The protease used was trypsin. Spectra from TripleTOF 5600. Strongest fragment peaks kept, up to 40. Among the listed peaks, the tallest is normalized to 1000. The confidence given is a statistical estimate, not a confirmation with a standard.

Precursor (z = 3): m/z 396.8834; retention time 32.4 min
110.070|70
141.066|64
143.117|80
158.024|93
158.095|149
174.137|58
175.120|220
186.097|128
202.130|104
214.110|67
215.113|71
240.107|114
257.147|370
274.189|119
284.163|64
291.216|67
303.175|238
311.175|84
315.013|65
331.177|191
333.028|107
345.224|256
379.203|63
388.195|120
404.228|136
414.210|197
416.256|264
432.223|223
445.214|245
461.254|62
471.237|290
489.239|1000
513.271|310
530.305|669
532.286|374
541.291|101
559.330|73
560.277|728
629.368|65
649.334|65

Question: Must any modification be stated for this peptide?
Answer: Yes. Modification list: an iTRAQ 4-plex tag on the N-terminus.

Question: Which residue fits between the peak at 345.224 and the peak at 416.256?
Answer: Measured gap 71.032 versus residue mass 71.037: a match to alanine (A).

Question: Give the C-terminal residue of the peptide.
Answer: Arginine, written R.

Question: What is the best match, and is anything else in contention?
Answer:
1. (itraq4)-GETGAVNAAVR (very high)

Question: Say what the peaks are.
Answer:
| m/z | ion |
|---|---|
| 489.239 | b_4 |
| 560.277 | b_5 |
| 530.305 | y_5 |
| 532.286 | a_5 |
| 257.147 | y_5-NH3 2+ |
| 513.271 | y_5-NH3 |
| 471.237 | b_4-H2O |
| 416.256 | y_4 |
| 345.224 | y_3 |
| 303.175 | a_2 |
| 432.223 | b_3 |
| 175.120 | y_1 |
| 414.210 | b_3-H2O |
| 331.177 | b_2 |
| 158.095 | y_1-NH3 |
| 404.228 | a_3 |
| 274.189 | y_2 |
| 202.130 | b_1 |
| 629.368 | y_6 |
| 174.137 | a_1 |

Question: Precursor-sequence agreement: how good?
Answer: The calculated m/z comes out at 396.8866, for an error of -8.1 ppm.

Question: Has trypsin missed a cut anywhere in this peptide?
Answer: None present.

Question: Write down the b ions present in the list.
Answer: b1, b2, b3, b4 and b5.

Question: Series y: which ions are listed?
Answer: y1, y2, y3, y4, y5 and y6.